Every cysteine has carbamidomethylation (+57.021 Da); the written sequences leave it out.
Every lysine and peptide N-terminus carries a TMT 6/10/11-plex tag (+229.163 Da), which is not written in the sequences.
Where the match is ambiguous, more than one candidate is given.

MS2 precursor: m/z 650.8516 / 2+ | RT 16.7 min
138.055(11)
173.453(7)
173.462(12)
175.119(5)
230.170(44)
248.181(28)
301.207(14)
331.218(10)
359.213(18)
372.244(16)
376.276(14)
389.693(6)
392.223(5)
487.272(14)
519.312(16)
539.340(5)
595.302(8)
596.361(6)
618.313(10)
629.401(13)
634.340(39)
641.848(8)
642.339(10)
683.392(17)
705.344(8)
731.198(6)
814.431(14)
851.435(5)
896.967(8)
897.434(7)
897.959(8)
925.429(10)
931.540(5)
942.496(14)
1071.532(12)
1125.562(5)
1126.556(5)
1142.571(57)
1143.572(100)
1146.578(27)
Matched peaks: y1 = 376.276, y2 = 539.340, y3 = 596.361, y4 = 683.392, y5 = 814.431, y6 = 942.496, b1 = 359.213, b2 = 487.272, b3 = 618.313, b4 = 705.344, b6 = 925.429, a1 = 331.218, a6 = 897.434, p-H2O++ = 641.848, p-NH3++ = 642.339, tag ion = 230.170
Sequences that fit:
- EQMSGYK (confidence 0.99)
Modifications: only the fixed ones
Molecular formula: C51[13C]8H95N11[15N]2O17S

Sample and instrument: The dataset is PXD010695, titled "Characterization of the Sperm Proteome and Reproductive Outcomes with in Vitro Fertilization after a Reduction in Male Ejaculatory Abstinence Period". The sample was sourced from Homo sapiens. The digest was prepared with trypsin. Spectra were acquired by HCD fragmentation; the instrument was Orbitrap Fusion.